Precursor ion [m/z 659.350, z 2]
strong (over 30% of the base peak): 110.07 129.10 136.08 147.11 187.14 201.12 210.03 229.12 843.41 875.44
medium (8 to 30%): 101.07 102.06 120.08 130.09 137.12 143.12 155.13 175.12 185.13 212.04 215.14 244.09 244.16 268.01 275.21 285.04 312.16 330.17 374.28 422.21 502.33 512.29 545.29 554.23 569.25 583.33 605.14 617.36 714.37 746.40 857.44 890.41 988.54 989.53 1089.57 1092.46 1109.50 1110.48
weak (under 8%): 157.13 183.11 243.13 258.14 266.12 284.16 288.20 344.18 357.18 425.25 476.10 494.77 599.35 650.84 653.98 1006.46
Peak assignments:
147.11	y1 +K
275.21	y2 +K
374.28	y3 +V
502.33	y4 +Q
617.36	y5 +N(deam)
746.40	y6 +E
875.44	y7 +E
988.54	y8 +L
494.77	y8++
1089.57	y9 +T
545.29	y9++
229.12	b2 +DL
330.17	b3 +T
129.10	y1-H2O
130.09	y1-NH3
857.44	y7-H2O
312.16	b3-H2O
201.12	a2
650.84	precursor-NH3++
344.18	int(TLE)
101.07	Imm-Q
102.06	Imm-E
Peptide candidates:
* DLTLEEN(deam)QVKK 95%
Molecular formula: C56H96N14O22 | Calculated monoisotopic mass: 1316.6824 Da | Cleavages seen: 9 of 10 | Protein: Structural maintenance of chromosomes protein 1A (SMC1A, Q14683) | Protein's organism: Homo sapiens | Order not shown by the fragments: D1-L2

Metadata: Taxonomy: Homo sapiens. Experimental condition: material: formalin-fixed paraffin-embedded tumor tissue; clinical group: diffuse large B-cell lymphoma; mixed: patient tumor and super-SILAC cell line standard; extract: tryptic peptides, strong anion exchange fractionation. Digestion of the proteins employed trypsin. MS/MS fragmentation: HCD.